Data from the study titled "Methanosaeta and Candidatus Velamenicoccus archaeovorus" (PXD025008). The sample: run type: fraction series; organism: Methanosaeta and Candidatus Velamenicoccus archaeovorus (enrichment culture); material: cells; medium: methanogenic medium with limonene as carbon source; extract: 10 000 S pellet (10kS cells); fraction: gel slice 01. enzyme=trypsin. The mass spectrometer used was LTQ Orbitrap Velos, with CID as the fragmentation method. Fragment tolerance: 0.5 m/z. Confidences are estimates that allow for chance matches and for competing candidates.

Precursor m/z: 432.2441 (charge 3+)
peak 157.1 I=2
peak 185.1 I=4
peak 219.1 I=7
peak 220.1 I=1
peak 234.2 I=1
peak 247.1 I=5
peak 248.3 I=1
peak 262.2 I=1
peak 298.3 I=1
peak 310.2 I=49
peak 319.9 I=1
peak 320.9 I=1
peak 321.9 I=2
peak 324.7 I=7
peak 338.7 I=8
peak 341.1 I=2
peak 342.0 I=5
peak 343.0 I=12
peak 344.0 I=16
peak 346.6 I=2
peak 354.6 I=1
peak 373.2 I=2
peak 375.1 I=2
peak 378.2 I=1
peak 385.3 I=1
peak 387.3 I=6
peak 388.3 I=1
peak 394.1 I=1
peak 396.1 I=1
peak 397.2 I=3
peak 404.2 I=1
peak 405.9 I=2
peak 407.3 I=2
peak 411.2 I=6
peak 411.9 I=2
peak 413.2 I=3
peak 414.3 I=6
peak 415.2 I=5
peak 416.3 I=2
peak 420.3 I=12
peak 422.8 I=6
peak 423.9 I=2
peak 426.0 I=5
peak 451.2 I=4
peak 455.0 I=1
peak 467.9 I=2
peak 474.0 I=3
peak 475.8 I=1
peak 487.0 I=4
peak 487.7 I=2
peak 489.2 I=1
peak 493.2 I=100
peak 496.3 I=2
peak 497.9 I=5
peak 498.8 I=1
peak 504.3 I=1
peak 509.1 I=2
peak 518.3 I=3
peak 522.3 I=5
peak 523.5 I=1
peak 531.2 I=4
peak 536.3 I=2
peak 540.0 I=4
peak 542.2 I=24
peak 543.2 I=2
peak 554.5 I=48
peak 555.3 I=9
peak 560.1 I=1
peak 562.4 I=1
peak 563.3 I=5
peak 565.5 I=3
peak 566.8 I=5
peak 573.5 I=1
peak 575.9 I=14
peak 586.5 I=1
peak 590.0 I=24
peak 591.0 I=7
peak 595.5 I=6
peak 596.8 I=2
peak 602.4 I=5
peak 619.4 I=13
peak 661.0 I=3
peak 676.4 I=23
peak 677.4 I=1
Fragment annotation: y3 +YIR = 451.2; y4 +A = 522.3; y5 +P = 619.4; y5²⁺ = 310.2; b5 = 563.3; b6 +I = 676.4; b6²⁺ = 338.7; y9-H2O²⁺ = 493.2; a4 = 420.3; y4 M+1 = 523.5; b6 M+1 = 677.4
Plausible peptides:
1. YKGVDIPAYIR (0.98)
Modified residues: none; Calculated mass: 1293.7081 Da; Bond coverage: 4 of 10; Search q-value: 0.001; Order taken from the database: Y1-D5, Y9-R11